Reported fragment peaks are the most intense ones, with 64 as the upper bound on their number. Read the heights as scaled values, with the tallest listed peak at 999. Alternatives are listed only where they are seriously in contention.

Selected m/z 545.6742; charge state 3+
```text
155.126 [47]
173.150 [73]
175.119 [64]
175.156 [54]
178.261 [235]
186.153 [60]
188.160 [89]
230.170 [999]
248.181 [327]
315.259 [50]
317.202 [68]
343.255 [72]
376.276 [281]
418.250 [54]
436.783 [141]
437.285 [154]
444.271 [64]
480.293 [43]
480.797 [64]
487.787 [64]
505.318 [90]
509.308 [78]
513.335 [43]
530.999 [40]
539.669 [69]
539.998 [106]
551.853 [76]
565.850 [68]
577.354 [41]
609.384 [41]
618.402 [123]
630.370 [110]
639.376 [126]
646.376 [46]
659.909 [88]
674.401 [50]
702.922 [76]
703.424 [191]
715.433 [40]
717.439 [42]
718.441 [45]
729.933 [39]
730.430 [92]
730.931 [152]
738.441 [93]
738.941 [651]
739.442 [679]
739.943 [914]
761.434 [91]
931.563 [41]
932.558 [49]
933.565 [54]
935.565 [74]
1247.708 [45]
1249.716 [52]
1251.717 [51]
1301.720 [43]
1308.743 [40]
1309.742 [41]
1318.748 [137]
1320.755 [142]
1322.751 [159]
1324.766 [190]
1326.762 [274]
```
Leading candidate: [+229.1629]-STQNK[+229.1629]LEK[+229.1629]
Estimated probability: 0.90
Modified residues: a TMT 6/10/11-plex tag on the N-terminus, a TMT 6/10/11-plex tag on K5 and a TMT 6/10/11-plex tag on K8 | Chemical formula: C63[13C]12H130N15[15N]3O21 | Matched intensity: 25% | Bond coverage: 5 of 7 | From protein: Nucleoprotein TPR (Tpr, A0A8C2MUJ2) | Taxon: Cricetulus griseus | Residues the ladder does not order: Q3-K5
Fragment annotation: 230.170 (intact tag), 317.202 (b1), 376.276 (y1), 418.250 (b2), 505.318 (y2), 509.308 (b5(2+)), 539.669 (precursor-18(3+)), 539.998 (precursor-17(3+)), 565.850 (b6(2+)), 609.384 (y6(2+)), 618.402 (y3), 630.370 (b7(2+)), 659.909 (y7(2+))

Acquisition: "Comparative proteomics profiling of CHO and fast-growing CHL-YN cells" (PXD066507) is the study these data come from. Taxon: Cricetulus griseus. Sample details: tmt channels: CHO-K1-IgG cells, CHL-YN-IgG cells, lung tissue (triplicates); fraction: 24. Enzyme used for proteolysis: trypsin. Precursors were fragmented using HCD; instrument: Orbitrap Fusion Lumos.